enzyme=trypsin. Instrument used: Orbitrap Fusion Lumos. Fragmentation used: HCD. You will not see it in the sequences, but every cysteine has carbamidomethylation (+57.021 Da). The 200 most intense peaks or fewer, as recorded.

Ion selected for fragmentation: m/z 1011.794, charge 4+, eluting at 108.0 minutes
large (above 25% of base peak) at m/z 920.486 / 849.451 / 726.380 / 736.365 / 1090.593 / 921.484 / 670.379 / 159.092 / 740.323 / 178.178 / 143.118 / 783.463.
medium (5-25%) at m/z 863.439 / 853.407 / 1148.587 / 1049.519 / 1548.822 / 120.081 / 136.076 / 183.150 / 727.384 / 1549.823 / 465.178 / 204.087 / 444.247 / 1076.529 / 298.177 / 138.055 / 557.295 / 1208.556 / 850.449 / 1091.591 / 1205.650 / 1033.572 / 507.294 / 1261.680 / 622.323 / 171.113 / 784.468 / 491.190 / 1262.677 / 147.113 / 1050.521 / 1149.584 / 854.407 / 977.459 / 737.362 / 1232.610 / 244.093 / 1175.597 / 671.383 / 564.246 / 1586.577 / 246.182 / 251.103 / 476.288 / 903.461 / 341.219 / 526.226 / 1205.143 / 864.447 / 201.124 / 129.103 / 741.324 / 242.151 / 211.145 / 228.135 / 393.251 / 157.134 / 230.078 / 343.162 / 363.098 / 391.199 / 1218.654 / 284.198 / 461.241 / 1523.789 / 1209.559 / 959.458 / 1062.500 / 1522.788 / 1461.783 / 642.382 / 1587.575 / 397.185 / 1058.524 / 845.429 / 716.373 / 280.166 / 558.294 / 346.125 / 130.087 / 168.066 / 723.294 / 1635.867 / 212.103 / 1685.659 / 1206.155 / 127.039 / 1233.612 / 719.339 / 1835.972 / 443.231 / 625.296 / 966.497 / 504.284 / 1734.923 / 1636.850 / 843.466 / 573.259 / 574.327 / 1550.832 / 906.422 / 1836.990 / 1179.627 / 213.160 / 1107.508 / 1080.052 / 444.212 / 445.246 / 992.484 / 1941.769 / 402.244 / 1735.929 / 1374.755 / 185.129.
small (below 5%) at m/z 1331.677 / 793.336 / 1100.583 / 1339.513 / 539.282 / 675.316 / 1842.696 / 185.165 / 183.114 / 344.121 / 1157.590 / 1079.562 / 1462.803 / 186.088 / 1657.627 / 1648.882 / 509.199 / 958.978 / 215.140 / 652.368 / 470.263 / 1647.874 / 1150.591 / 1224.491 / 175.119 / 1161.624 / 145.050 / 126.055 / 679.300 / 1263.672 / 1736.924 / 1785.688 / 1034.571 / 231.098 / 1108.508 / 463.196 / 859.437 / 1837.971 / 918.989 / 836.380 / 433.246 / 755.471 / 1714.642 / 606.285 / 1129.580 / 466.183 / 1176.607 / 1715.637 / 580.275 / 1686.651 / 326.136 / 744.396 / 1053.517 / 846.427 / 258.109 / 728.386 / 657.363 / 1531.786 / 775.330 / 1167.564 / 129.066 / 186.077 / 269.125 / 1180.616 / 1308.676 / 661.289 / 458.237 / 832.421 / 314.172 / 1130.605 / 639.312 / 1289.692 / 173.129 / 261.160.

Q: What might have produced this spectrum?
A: DKAELILPNGQEVDIPISYLTSVSSLIVWHPANPAEK
ID confidence: secure
Close rivals: none close

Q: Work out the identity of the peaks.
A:
m/z 129.103: y1-H2O
m/z 130.087: y1-NH3
m/z 136.076: imm Y
m/z 147.113: y1
m/z 159.092: imm W
m/z 269.125: internal-PNG
m/z 280.166: internal-PIS-H2O
m/z 298.177: internal-PIS
m/z 314.172: internal-AEL
m/z 397.185: internal-PNGQ
m/z 444.212: b4
m/z 444.247: y4
m/z 445.246: y4 13C
m/z 461.241: internal-PISY
m/z 526.226: internal-PNGQE
m/z 539.282: b5-H2O
m/z 557.295: b5
m/z 558.294: b5 13C
m/z 574.327: internal-PISYL
m/z 580.275: internal-PANPAE
m/z 625.296: internal-PNGQEV
m/z 642.382: a6
m/z 652.368: b6-H2O
m/z 670.379: b6
m/z 671.383: b6 13C
m/z 726.380: y7
m/z 727.384: y7 13C
m/z 728.386: y7 13C2
m/z 755.471: a7
m/z 783.463: b7
m/z 784.468: b7 13C
m/z 845.429: y8-H2O
m/z 846.427: y8-H2O 13C
m/z 863.439: y8
m/z 864.447: y8 13C
m/z 1033.572: b10-H2O
m/z 1034.571: b10-H2O 13C
m/z 1049.519: y9
m/z 1050.521: y9 13C
m/z 1148.587: y10
m/z 1149.584: y10 13C
m/z 1150.591: y10 13C2
m/z 1161.624: b11-H2O
m/z 1205.143: y22^2
m/z 1205.650: y22^2 13C
m/z 1206.155: y22^2 13C2
m/z 1261.680: y11
m/z 1262.677: y11 13C
m/z 1263.672: y11 13C2
m/z 1308.676: b12
m/z 1374.755: y12
m/z 1461.783: y13
m/z 1522.788: b14
m/z 1523.789: b14 13C
m/z 1531.786: y14-NH3
m/z 1548.822: y14
m/z 1549.823: y14 13C
m/z 1550.832: y14 13C2
m/z 1635.867: b15
m/z 1734.923: y16
m/z 1735.929: y16 13C
m/z 1736.924: y16 13C2
m/z 1835.972: y17
m/z 1836.990: y17 13C

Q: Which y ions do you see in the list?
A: y1, y4, y7, y8, y9, y10, y11, y12, y13, y14, y16, y17 and y22.

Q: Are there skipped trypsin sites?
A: 1 in total, after K2.

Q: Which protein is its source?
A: Microtubule-associated protein 1B (Map1b, P14873, Mus musculus), residues 447 to 483.